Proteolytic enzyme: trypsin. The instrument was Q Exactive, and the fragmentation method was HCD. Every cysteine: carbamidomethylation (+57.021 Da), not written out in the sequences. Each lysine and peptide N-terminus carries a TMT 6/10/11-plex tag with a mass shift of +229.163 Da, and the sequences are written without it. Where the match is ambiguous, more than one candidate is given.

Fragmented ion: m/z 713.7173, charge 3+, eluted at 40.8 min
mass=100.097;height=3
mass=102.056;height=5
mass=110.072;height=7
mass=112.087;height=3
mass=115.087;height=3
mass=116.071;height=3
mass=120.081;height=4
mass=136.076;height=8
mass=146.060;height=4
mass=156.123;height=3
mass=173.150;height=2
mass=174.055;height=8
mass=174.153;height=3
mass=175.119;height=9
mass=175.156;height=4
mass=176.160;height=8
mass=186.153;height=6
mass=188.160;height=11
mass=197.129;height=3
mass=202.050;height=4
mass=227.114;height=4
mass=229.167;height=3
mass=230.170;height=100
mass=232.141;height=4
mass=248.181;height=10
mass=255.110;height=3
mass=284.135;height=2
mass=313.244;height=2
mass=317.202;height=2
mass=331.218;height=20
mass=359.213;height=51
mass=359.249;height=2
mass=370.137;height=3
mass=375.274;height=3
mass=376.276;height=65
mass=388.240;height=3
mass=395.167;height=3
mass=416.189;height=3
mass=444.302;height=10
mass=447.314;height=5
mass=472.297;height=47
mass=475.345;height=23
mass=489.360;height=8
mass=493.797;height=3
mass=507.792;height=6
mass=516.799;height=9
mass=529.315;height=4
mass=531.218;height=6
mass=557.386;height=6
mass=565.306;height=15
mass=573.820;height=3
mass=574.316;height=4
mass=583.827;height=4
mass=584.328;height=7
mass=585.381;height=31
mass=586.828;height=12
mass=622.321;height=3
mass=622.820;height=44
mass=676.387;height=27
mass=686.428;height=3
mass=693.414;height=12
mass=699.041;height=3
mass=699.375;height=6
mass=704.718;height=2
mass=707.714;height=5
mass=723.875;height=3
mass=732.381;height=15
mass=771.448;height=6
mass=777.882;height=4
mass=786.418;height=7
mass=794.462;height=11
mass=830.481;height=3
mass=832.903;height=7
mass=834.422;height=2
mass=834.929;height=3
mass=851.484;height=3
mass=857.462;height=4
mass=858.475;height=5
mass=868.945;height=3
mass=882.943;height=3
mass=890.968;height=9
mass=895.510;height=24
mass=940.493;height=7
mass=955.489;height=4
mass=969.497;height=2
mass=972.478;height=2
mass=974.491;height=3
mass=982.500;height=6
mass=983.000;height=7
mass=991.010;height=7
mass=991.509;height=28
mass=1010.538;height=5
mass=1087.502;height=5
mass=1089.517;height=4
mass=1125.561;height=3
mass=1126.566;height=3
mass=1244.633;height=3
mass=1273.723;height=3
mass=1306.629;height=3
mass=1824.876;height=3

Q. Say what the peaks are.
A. y1 +K (376.276), y2 +V (475.345), y3 +W[Dioxidation] (693.414), y4 +T (794.462), y5 +T (895.510), y6 +D (1010.538), y7 +D (1125.561), y11^2 (777.882), y12^2 +I (834.422), y13^2 +L (890.968), b1 +E (359.213), b2 +L (472.297), b3 +I (585.381), b5 +EG (771.448), b6 +S (858.475), b7^2 +R (507.792), b8^2 +D (565.306), b9 +D (1244.633), b9^2 (622.820), b12^2 +TTW[Dioxidation] (832.903), y1-17 (359.249), y3-17 (676.387), a1 (331.218), a2 (444.302), a3 (557.386), a6 (830.481), precursor-18^3 (707.714), int GSRD (416.189), immonium E (102.056), immonium R-17 (112.087), intact tag (230.170), y12^2+i (834.929), y7+i (1126.566)

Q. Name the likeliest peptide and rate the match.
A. ELIEGSRDDTTW[Dioxidation]VK
Reliability: high
Runners-up: none close

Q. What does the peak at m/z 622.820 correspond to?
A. Peak at m/z 622.820, assigned b9^2: the first 9 residues (ELIEGSRDD), charge 2+.

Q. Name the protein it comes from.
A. Microtubule-actin cross-linking factor 1, isoforms 6/7 (Macf1, Q69ZZ9), residues 2644 to 2657.